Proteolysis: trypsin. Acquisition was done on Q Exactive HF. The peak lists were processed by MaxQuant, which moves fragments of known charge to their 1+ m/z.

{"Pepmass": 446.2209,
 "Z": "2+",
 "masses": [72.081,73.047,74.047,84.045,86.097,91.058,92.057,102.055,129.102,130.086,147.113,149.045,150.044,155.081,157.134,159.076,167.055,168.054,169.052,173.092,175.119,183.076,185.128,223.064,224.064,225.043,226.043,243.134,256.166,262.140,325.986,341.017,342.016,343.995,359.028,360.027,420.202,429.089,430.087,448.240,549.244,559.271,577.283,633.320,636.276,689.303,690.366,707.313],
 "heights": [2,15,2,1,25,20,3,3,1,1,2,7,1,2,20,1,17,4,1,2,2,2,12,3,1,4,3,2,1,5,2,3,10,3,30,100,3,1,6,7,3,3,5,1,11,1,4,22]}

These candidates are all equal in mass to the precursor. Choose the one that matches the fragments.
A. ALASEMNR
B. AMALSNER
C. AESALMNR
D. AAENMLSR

(A)
Looking at matched b and y ions, we get 7 for A, 1 for B, 2 for C and 1 for D.

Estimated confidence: near certain
Ion assignments: y1 at 175.119, y3 at 420.202, y4 at 549.244, y5 at 636.276, y6 at 707.313, b2 at 185.128, b3 at 256.166, y6-H2O at 689.303, a2 at 157.134, immonium E-H2O at 84.045, immonium L/I at 86.097, immonium E at 102.055